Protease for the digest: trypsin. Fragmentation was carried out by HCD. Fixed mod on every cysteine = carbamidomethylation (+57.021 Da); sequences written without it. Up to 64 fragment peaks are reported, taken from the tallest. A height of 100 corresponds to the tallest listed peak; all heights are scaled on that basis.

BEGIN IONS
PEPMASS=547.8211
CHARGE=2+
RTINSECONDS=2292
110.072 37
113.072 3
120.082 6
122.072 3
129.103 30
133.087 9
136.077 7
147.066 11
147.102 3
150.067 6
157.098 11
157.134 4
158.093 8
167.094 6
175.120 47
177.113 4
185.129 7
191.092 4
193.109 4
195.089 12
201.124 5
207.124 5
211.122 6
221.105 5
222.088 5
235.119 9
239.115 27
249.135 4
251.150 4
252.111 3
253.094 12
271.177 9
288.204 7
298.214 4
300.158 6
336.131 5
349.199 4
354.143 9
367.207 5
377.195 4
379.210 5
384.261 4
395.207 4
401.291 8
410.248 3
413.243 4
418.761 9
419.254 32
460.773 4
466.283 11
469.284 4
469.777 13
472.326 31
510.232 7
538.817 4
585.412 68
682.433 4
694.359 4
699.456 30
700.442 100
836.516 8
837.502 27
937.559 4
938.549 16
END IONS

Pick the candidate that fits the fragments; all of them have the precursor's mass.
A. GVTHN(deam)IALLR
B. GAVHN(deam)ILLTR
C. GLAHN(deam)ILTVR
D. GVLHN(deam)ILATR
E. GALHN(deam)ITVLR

Candidate A. Count the b and y ions that match: 14 for A, 1 for B, 2 for C, 4 for D and 3 for E.

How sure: near certain, 99%
Fragment assignments: 175.120 (y1) | 288.204 (y2) | 401.291 (y3) | 472.326 (y4) | 585.412 (y5) | 700.442 (y6) | 837.502 (y7) | 419.254 (y7 2+) | 938.549 (y8) | 469.777 (y8 2+) | 157.098 (b2) | 395.207 (b4) | 510.232 (b5) | 694.359 (b7) | 158.093 (y1-NH3) | 271.177 (y2-NH3) | 384.261 (y3-NH3) | 460.773 (y8-H2O 2+) | 377.195 (b4-H2O) | 129.103 (a2) | 538.817 (parent-H2O 2+) | 157.134 (int. IA-CO) | 185.129 (int. IA) | 201.124 (int. VT) | 211.122 (int. TH-CO) | 221.105 (int. TH-H2O) | 239.115 (int. TH) | 253.094 (int. HN(deam)) | 298.214 (int. IAL) | 300.158 (int. N(deam)IA) | 336.131 (int. THN(deam)-H2O) | 354.143 (int. THN(deam)) | 413.243 (int. N(deam)IAL) | 110.072 (Imm-H)